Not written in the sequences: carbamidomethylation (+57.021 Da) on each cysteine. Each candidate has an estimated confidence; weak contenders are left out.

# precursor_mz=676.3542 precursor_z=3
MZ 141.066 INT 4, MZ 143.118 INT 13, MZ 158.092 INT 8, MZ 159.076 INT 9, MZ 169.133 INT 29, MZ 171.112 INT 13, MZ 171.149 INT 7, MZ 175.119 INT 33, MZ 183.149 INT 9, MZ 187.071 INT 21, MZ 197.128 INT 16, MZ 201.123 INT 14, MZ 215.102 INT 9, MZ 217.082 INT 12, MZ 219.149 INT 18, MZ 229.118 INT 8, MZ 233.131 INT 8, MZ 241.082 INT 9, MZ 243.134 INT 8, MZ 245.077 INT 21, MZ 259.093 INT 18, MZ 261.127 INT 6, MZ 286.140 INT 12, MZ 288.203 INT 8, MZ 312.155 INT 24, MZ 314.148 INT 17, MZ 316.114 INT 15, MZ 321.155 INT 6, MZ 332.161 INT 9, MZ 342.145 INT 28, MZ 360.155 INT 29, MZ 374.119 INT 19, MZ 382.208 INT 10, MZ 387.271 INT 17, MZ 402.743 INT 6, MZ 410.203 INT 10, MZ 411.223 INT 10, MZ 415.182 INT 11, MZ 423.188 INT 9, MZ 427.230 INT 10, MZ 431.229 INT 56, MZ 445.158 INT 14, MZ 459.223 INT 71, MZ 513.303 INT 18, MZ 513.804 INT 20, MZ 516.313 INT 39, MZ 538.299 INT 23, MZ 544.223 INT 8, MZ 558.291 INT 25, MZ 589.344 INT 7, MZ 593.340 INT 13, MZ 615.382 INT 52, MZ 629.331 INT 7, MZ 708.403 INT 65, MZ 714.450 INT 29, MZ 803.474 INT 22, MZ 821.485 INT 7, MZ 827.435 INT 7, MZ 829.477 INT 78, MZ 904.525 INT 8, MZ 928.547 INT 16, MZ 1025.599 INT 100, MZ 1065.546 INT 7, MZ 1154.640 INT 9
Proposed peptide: [-17.0265]-QTFVVADEEPVDVVEVLR, probability 99%
Calculated monoisotopic mass: 2026.0259 Da
Explained intensity: 76%
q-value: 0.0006
Protein: Inositol-3-phosphate synthase (DNK57_05655, A0A842YPJ7)
Location: 111-128
Order not shown by the fragments: Q1-F3, D7-E8
Annotation:
MZ 141.066 INT 4 [unknown], MZ 143.118 INT 13 [internal VA-CO], MZ 158.092 INT 8 [y1-NH3], MZ 159.076 INT 9 [internal AD-CO], MZ 169.133 INT 29 [internal PV-CO], MZ 171.112 INT 13 [internal VA], MZ 171.149 INT 7 [unknown], MZ 175.119 INT 33 [y1], MZ 183.149 INT 9 [unknown], MZ 187.071 INT 21 [internal AD], MZ 197.128 INT 16 [internal PV], MZ 201.123 INT 14 [internal VE-CO], MZ 215.102 INT 9 [internal VD], MZ 217.082 INT 12 [internal DE-CO], MZ 219.149 INT 18 [unknown], MZ 229.118 INT 8 [internal VE], MZ 233.131 INT 8 [unknown], MZ 241.082 INT 9 [internal EE-H2O], MZ 243.134 INT 8 [unknown], MZ 245.077 INT 21 [internal DE], MZ 259.093 INT 18 [internal EE], MZ 261.127 INT 6 [unknown], MZ 286.140 INT 12 [internal VAD], MZ 288.203 INT 8 [y2], MZ 312.155 INT 24 [internal PVD], MZ 314.148 INT 17 [unknown], MZ 316.114 INT 15 [internal ADE], MZ 321.155 INT 6 [unknown], MZ 332.161 INT 9 [a3], MZ 342.145 INT 28 [b3-H2O], MZ 360.155 INT 29 [b3], MZ 374.119 INT 19 [internal DEE], MZ 382.208 INT 10 [unknown], MZ 387.271 INT 17 [y3], MZ 402.743 INT 6 [unknown], MZ 410.203 INT 10 [unknown], MZ 411.223 INT 10 [internal PVDV], MZ 415.182 INT 11 [internal VADE], MZ 423.188 INT 9 [unknown], MZ 427.230 INT 10 [unknown], MZ 431.229 INT 56 [a4], MZ 445.158 INT 14 [internal ADEE], MZ 459.223 INT 71 [b4], MZ 513.303 INT 18 [y9++], MZ 513.804 INT 20 [y9++ iso1], MZ 516.313 INT 39 [y4], MZ 538.299 INT 23 [unknown], MZ 544.223 INT 8 [unknown], MZ 558.291 INT 25 [b5], MZ 589.344 INT 7 [unknown], MZ 593.340 INT 13 [unknown], MZ 615.382 INT 52 [y5], MZ 629.331 INT 7 [b6], MZ 708.403 INT 65 [unknown], MZ 714.450 INT 29 [y6], MZ 803.474 INT 22 [unknown], MZ 821.485 INT 7 [unknown], MZ 827.435 INT 7 [unknown], MZ 829.477 INT 78 [y7], MZ 904.525 INT 8 [unknown], MZ 928.547 INT 16 [y8], MZ 1025.599 INT 100 [y9], MZ 1065.546 INT 7 [unknown], MZ 1154.640 INT 9 [y10]

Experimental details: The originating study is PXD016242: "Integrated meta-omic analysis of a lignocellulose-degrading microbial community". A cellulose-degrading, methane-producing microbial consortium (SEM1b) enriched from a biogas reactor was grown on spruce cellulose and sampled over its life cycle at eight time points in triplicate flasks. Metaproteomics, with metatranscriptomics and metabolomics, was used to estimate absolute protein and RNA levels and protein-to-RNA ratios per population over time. Recorded for this sample: organism: SEM1b microbial consortium (Ruminiclostridium thermocellum, Coprothermobacter proteolyticus, Methanothermobacter thermautotrophicus and others); material: cells from culture; medium: spruce cellulose medium; time: 23 h. The proteins were cleaved with trypsin. Acquired on Q Exactive with HCD.